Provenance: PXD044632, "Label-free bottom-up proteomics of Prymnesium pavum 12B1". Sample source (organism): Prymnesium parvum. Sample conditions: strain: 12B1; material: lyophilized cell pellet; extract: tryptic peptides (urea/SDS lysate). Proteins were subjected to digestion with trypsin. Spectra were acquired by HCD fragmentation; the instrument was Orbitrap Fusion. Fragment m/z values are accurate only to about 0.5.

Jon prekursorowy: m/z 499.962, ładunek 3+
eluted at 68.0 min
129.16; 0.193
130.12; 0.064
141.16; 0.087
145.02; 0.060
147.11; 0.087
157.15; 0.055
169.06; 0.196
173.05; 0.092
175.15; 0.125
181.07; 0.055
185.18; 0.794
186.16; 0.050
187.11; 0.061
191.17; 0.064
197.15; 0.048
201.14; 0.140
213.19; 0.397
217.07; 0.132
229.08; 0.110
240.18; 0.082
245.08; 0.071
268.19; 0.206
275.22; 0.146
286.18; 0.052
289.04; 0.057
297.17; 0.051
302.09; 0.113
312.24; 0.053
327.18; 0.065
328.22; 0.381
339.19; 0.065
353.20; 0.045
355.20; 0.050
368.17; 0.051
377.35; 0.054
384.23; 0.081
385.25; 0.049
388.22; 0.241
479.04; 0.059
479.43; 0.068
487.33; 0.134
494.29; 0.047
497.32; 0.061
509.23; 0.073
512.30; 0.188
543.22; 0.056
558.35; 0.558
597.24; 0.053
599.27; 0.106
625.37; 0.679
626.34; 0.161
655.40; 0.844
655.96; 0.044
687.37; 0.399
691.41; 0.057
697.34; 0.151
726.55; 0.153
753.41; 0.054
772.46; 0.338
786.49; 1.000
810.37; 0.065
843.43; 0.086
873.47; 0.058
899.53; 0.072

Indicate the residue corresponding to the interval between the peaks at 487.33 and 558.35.
The spacing comes out at 71.02. That corresponds to alanine (A), residue mass 71.04.

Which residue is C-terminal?
K = lysine.

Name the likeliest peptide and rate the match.
KPAASGIFAPAVIGAK
Confidence in the match: 99%

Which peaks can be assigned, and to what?
129.16 = y1-H2O | 147.11 = y1 | 201.14 = y2-NH3 | 275.22 = y3 | 297.17 = b3 | 328.22 = y7++ | 368.17 = b4 | 388.22 = y4 | 487.33 = y5 | 497.32 = b11-H2O++ | 512.30 = b6 | 558.35 = y6 | 625.37 = b7 | 626.34 = b7 isotope | 655.40 = y7 | 726.55 = y8 | 772.46 = b8 | 843.43 = b9 | 873.47 = y9